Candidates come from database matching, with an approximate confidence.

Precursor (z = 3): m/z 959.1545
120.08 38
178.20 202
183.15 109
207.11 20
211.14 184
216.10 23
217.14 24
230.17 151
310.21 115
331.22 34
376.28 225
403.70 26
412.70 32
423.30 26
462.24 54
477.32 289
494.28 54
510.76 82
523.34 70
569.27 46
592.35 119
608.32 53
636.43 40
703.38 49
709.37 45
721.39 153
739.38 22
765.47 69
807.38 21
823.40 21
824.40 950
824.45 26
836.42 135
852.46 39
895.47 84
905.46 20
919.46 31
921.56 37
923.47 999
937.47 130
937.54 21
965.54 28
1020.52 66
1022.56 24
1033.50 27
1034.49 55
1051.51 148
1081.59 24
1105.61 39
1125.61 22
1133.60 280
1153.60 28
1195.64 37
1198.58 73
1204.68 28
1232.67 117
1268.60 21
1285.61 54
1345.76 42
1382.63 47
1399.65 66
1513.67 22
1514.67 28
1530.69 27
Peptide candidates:
1) [TMT6plex]-TYNTDVPLVLMNSFNTDEDTK[TMT6plex], 0.99
PTMs: a TMT 6/10/11-plex tag on the N-terminus and a TMT 6/10/11-plex tag on K21
From protein: UTP--glucose-1-phosphate uridylyltransferase (Ugp2, Q91ZJ5)
Residues: 152-172
Taxon: Mus musculus
Peak labels:
imm. F	120.08
int PL-CO	183.15
int PL	211.14
int NT	216.10
whole tag	230.17
int VPL	310.21
b1	331.22
y1	376.28
int PLVL	423.30
y2	477.32
b2	494.28
y3	592.35
b3	608.32
y4-H2O	703.38
b4	709.37
y4	721.39
b5-NH3	807.38
b5	824.40
y5	836.42
a6	895.47
b6-H2O	905.46
y6-H2O	919.46
b6	923.47
y6	937.47
b7	1020.52
y7-H2O	1033.50
y7-NH3	1034.49
y7	1051.51
a8	1105.61
b8	1133.60
y8	1198.58
a9	1204.68
b9	1232.67
y9	1285.61
b10	1345.76
y10-NH3	1382.63
y10	1399.65
y11-NH3	1513.67
y11-NH3 iso1	1514.67
y11	1530.69

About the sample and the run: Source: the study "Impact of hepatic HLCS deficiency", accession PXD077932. The specimen is from Mus musculus. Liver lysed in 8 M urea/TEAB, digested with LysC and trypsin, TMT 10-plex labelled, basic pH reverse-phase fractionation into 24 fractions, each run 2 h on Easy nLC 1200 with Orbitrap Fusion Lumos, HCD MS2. Sample details: run type: fraction series; material: liver; genotype: Hlcs floxed; time: 24 h fasted; tmt mix: eGFP-injected control and iCre-injected Hlcs liver knockout; fraction: 4. Proteins were digested with trypsin. The measurements used Orbitrap Fusion Lumos as the mass spectrometer and HCD for fragmentation.